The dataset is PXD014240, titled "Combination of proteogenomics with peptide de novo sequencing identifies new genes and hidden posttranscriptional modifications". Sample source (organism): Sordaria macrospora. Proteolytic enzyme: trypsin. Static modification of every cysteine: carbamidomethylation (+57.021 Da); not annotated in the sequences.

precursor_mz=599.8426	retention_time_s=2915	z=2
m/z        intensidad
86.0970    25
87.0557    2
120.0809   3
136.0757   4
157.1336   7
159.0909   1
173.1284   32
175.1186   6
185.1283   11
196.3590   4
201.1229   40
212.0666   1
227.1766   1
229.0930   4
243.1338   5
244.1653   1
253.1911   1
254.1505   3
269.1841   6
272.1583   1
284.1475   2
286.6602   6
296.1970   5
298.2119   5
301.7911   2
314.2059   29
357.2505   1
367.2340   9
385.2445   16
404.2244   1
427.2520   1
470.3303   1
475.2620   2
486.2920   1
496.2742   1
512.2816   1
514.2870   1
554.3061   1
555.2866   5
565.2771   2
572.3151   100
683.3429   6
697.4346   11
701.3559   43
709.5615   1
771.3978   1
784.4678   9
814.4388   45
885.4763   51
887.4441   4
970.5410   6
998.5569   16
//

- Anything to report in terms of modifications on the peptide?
  No modification to report.

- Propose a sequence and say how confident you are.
  SLLALEPAGTAR 0.99

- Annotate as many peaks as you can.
  86.10 imm. L/I, 157.13 internal-LA-28, 173.13 a2, 175.12 y1, 185.13 internal-LA, 201.12 b2, 227.18 internal-LL, 243.13 internal-LE, 286.66 y6^2, 296.20 b3-18, 298.21 internal-LLA, 314.21 b3, 357.25 a4, 367.23 b4-18, 385.24 b4, 404.22 y4, 427.25 internal-LALE, 475.26 y5, 554.31 y6-18, 555.29 y6-17, 572.32 y6, 683.34 y7-18, 701.36 y7, 814.44 y8, 885.48 y9, 998.56 y10

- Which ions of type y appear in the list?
  y1, y4, y5, y6, y7, y8, y9 and y10.

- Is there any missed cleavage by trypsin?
  Missed sites: 0.

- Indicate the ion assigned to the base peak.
  The annotation at m/z 572.3151 is y6, which stands for the last 6 residues (PAGTAR), charge 1+.